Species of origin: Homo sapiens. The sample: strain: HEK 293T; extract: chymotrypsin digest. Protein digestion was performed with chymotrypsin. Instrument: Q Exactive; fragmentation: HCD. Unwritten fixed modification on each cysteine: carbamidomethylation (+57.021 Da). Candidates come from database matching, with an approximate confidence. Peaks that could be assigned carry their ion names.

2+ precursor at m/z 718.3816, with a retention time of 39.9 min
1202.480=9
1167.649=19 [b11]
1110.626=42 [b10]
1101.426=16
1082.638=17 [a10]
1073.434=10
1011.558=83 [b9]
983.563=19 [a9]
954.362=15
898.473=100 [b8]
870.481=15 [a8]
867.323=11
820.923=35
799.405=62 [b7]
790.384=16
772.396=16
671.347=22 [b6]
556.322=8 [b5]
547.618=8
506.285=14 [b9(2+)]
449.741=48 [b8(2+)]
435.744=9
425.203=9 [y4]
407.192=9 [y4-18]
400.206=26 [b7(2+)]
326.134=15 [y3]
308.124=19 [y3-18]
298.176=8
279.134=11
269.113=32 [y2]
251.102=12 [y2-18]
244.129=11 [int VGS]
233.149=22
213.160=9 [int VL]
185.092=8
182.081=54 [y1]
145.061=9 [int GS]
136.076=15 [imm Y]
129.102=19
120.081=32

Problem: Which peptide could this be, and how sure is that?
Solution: RQTVADQVLVGSY
How sure: very high
Next best: nothing close

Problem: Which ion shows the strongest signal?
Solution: m/z 898.473 is due to b8, that is, the first 8 residues (RQTVADQV), charge 1+.